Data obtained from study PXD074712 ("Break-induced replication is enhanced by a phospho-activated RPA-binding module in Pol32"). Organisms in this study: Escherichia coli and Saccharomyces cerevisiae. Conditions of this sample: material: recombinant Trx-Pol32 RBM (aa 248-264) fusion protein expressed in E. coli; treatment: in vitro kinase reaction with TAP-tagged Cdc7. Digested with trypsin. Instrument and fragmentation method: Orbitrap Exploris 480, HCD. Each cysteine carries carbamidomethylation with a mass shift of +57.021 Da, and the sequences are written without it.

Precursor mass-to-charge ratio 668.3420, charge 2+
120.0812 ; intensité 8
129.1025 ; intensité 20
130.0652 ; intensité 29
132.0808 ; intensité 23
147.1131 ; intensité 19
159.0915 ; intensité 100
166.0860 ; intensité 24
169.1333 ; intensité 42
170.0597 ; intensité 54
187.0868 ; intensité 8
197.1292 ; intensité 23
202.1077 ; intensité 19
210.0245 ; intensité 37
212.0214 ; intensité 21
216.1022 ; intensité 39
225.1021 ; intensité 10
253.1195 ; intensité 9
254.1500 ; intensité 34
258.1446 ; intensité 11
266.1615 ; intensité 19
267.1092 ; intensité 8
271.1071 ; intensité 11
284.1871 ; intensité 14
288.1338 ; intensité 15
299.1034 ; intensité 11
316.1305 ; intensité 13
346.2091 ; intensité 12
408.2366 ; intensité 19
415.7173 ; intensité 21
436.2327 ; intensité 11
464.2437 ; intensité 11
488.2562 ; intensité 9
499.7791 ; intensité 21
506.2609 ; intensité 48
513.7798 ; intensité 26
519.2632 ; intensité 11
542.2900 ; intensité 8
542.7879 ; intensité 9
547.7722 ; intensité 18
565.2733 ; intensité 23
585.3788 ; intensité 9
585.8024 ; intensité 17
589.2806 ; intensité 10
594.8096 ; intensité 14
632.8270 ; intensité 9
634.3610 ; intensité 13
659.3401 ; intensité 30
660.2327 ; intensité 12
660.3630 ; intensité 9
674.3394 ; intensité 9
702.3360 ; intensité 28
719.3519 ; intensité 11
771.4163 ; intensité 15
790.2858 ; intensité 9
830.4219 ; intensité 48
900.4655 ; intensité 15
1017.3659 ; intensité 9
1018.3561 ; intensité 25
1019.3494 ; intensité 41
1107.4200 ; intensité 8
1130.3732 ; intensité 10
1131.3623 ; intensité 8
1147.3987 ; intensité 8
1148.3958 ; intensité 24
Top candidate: AGLGHEHKPVGSF
Assignment confidence: 99%
Other contenders: nothing close
Calculated monoisotopic mass: 1334.6731 Da
Error: -2.8 ppm
Intensity explained: 38%
Bond coverage: 11 of 12
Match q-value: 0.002
Organism: Escherichia coli
Specificity: one end was not made by the enzyme
Residues whose order the peaks leave open: G2-L3
Matched peaks: 166.09 -> y1+, 253.12 -> y2+, 506.26 -> y5+, 634.36 -> y6+, 771.42 -> y7+, 900.47 -> y8+, 519.26 -> y9++, 547.77 -> y10++, 632.83 -> y12++, 436.23 -> b5+, 565.27 -> b6+, 702.34 -> b7+, 830.42 -> b8+, 415.72 -> b8++, 464.24 -> b9++, 513.78 -> b10++, 542.29 -> b11++, 585.80 -> b12++, 488.26 -> y5-H2O+, 408.24 -> a5+, 674.34 -> a7+, 659.34 -> p-H2O++, 254.15 -> internal-PVG, 120.08 -> Imm-F, 542.79 -> b11++ iso1